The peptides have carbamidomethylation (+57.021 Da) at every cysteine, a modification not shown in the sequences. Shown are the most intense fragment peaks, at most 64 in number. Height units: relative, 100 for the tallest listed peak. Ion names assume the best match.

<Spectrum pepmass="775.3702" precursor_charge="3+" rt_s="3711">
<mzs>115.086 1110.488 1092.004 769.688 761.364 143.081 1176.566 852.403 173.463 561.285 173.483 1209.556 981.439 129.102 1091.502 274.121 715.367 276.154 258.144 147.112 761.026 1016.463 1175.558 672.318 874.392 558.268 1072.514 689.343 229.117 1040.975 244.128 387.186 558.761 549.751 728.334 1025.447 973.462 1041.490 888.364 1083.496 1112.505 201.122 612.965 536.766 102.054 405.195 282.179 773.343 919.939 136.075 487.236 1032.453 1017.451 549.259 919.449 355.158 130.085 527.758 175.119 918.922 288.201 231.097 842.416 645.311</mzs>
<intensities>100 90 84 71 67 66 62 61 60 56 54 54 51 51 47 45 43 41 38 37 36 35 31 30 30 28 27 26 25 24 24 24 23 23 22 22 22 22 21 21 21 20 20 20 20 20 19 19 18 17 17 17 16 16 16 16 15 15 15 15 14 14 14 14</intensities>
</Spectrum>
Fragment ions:
102.054: E immonium
115.086: a1
129.102: y1-H2O
130.085: y1-NH3
136.075: Y immonium
143.081: b1
147.112: y1
201.122: internal-VE-CO
229.117: internal-VE
231.097: internal-TE
244.128: b2
258.144: y2-H2O
276.154: y2
355.158: b3-H2O
387.186: y3-H2O
405.195: y3
487.236: y4-NH3
549.259: b9-H2O 2+
549.751: b9-NH3 2+
558.268: b9 2+
561.285: y5
672.318: b11 2+
689.343: y6
728.334: b12-NH3 2+
769.688: p-NH3 3+
773.343: b6
852.403: y7
888.364: b7
981.439: y8
1016.463: b8
1040.975: y17 2+
1091.502: y18 2+
1092.004: y18 2+ isotope
1110.488: y9
1209.556: y10
Candidates:
#1 [Carbamyl]-VTEDERDKVVEEYQGVEEK | probable, 85%
#2 other | unlikely, 15%
Mods: carbamylation on the N-terminus | Molecular formula: C97H154N26O40 | Calculated monoisotopic mass: 2323.0816 Da | Precursor mass error: +3.1 ppm | Backbone bonds with an ion: 14 of 18 | Observed mass: 2323.089 Da | Order taken from the database: E3-R6, G15-V16

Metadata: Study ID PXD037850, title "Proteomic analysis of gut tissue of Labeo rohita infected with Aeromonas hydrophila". The biological source of the sample is Labeo rohita. Sample details: material: intestine tissue; treatment: vehicle (PBS injection); time: 48 hours post infection. Enzymatic digestion was performed using trypsin. Instrument used: Orbitrap Fusion. Fragmentation used: HCD.